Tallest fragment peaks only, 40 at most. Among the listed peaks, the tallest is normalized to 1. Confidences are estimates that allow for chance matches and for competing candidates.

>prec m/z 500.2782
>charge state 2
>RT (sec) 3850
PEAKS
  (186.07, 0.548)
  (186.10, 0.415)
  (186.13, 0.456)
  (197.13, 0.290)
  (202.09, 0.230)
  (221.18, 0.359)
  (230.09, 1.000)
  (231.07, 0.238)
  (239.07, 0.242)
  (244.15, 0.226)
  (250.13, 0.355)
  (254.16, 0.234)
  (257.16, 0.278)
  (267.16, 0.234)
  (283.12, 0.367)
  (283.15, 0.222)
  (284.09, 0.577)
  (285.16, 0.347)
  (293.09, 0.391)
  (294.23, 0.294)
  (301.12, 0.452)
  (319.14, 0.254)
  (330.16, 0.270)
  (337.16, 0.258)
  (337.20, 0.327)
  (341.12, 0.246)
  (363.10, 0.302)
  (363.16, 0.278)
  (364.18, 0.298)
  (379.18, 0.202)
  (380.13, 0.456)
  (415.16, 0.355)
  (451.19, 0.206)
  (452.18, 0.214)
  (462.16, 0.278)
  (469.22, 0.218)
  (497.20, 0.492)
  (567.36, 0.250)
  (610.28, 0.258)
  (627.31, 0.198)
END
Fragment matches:
- 301.12: b3+ +DNA
- 415.16: b4+ +N
- 627.31: b6+ +VL
- 284.09: b3-NH3+
- 497.20: b5-NH3+
- 610.28: b6-NH3+
- 202.09: a2+
Peptide call: DNANVLLQI
ID confidence: 85%
Next best: something else (prob. 15%)
Formula: C43H74N12O15
Calculated mass: 998.5397 Da
Precursor error: +2.2 ppm
Matched intensity: 20%
Precursor neutral mass: 998.542 Da

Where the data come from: Experimental condition: organism: adeno-associated virus (recombinant vector); strain: AAV serotype 5; material: purified recombinant AAV vector preparation. Proteins were cut into peptides with Asp-N. Instrument of acquisition: timsTOF fleX MALDI-2.